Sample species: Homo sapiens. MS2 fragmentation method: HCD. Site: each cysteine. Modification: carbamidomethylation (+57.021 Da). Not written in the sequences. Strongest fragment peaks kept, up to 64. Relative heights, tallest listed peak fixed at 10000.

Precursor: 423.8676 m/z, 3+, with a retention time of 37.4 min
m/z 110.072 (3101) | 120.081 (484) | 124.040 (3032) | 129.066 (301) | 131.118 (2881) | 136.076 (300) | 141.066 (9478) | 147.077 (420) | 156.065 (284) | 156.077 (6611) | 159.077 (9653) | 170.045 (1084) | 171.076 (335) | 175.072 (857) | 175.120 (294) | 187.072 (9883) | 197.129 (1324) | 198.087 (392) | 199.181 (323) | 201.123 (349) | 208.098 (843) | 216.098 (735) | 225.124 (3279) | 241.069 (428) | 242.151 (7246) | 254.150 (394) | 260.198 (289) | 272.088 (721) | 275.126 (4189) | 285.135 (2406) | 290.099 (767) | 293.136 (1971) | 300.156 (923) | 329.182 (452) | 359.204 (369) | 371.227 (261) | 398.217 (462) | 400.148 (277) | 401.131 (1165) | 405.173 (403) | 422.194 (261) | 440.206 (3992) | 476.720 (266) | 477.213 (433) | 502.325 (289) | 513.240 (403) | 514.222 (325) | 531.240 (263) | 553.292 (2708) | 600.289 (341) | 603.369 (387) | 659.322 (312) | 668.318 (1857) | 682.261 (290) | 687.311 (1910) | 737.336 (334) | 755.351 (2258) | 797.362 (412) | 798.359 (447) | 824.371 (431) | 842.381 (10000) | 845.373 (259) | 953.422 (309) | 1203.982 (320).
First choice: GELQSSDLFHH
P(correct): 0.99
Mods: none
Formula: C55H80N16O19
Mass error: +1.9 ppm
Explained intensity: 69%
Bonds covered: 9 of 10
Source protein: Procollagen-lysine,2-oxoglutarate 5-dioxygenase 1 (PLOD1, Q02809)
Organism: Homo sapiens
Residues the ladder does not order: G1-E2
Annotated peaks:
y(1) 156.077
y(2) 293.136
y(3) 440.206
y(4) 553.292
y(5) 668.318
y(6) 755.351
y(7) 842.381
b(2) 187.072
b(3) 300.156
y(2)-H2O 275.126
y(3)-H2O 422.194
y(6)-H2O 737.336
y(7)-H2O 824.371
y(8)-NH3 953.422
y(8)-H2O 2+ 476.720
y(8)-NH3 2+ 477.213
a(2) 159.077
int. SS-CO 147.077
int. SS 175.072
int. QS-H2O 198.087
int. QS 216.098
int. LQ 242.151
int. SSD-H2O 272.088
int. FH 285.135
int. SSD 290.099
int. LQS 329.182
int. LFH 398.217
H immonium 110.072
F immonium 120.081